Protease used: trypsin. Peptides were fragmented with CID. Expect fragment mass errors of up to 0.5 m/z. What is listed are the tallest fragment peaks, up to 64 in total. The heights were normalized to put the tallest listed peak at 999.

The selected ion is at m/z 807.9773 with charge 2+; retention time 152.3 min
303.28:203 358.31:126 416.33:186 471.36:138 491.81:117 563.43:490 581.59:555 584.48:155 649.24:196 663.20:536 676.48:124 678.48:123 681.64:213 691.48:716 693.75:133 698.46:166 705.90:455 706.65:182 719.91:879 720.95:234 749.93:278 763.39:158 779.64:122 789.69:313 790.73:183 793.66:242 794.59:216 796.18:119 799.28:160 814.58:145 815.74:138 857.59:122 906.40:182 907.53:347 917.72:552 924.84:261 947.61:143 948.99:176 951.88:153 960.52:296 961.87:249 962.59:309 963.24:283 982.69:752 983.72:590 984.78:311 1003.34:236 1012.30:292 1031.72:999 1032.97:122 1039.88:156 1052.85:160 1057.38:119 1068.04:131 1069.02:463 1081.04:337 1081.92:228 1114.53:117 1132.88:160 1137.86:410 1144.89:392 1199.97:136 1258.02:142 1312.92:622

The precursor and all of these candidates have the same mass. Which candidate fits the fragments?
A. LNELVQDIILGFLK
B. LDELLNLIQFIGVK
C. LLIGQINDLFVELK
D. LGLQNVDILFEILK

Best fit: B
Matched b and y ions stand at 0 for A, 17 for B, 0 for C and 1 for D.

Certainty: 0.99
Fragment matches: y(3) at 303.28, b(3) at 358.31, y(4) at 416.33, b(4) at 471.36, y(5) at 563.43, b(5) at 584.48, b(6)-NH3 at 681.64, y(6) at 691.48, b(6) at 698.46, b(7)-H2O at 793.66, prec-H2O²⁺ at 799.28, y(8) at 917.72, b(8) at 924.84, y(9) at 1031.72, b(9) at 1052.85, y(10) at 1144.89, b(10) at 1199.97, y(11) at 1258.02, b(11) at 1312.92